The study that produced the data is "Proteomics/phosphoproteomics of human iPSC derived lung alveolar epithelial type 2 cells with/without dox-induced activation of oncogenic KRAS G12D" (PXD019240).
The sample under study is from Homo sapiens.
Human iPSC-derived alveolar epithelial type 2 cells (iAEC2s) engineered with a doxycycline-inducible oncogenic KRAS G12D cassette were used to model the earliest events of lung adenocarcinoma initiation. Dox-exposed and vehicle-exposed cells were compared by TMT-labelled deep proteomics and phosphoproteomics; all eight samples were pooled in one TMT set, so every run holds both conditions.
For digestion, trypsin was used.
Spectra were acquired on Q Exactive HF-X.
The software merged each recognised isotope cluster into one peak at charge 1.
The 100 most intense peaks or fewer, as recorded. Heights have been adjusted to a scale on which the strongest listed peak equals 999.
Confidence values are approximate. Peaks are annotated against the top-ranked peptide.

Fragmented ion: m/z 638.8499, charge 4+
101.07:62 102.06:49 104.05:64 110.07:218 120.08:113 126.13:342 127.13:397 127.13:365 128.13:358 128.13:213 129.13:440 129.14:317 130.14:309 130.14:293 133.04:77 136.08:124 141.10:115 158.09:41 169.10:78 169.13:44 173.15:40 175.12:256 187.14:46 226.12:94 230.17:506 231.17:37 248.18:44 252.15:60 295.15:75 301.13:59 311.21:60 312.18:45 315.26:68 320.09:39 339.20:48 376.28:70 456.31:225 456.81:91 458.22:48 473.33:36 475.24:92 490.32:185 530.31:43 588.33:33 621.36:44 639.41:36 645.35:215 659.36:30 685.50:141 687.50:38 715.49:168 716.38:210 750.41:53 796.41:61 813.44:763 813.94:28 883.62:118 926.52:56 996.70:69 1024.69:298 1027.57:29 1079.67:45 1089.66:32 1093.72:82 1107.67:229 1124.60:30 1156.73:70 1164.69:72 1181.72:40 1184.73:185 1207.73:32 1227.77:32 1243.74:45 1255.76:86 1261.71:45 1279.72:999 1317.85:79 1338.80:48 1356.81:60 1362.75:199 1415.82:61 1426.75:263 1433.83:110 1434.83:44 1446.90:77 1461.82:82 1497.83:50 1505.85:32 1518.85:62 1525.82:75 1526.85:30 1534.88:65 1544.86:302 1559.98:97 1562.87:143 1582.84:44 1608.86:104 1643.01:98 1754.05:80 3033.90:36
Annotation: 102.06 is imm E, 104.05 is imm M, 110.07 is imm H, 120.08 is imm F, 126.13 is reporter, 127.13 is reporter, 127.13 is reporter, 128.13 is reporter, 128.13 is reporter, 129.13 is reporter, 129.14 is reporter, 130.14 is reporter, 130.14 is reporter, 136.08 is imm Y, 141.10 is int(PA-CO), 158.09 is y1-NH3, 169.10 is int(PA), 175.12 is y1, 226.12 is int(PAG), 230.17 is intact tag, 231.17 is intact tag isotope, 295.15 is y2-NH3, 301.13 is int(YH), 312.18 is y2, 315.26 is a1, 320.09 is int(GDM[+15.9949]), 339.20 is int(LPAG), 458.22 is y3-NH3, 475.24 is y3, 490.32 is b2, 530.31 is int(K[+229.1629]GD), 588.33 is y4, 621.36 is b3, 645.35 is y5, 659.36 is int(EK[+229.1629]GD), 716.38 is y6, 750.41 is b4, 796.41 is y7-NH3, 813.44 is y7, 926.52 is y8, 1027.57 is y9, 1079.67 is a5, 1089.66 is b5-H2O, 1107.67 is b5, 1164.69 is b6, 1261.71 is b7-H2O, 1279.72 is b7, 1362.75 is b8-CH4SO, 1426.75 is b8, 1461.82 is b9-CH4SO, 1497.83 is a9, 1525.82 is b9, 1562.87 is b10-CH4SO, 1608.86 is b10-H2O
ID: [+229.1629]-IFMEK[+229.1629]GDM[+15.9949]VTLPAGIYHR
Match confidence: near certain
Calculated mass: 2551.3697 Da; Intensity explained: 72%; Bonds covered: 16 of 17; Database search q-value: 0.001; Source protein: Acireductone dioxygenase (ADI1, Q9BV57); Protein positions: 117-134; Observed mass: 2551.370 Da; Stretches of unproven order: I1-F2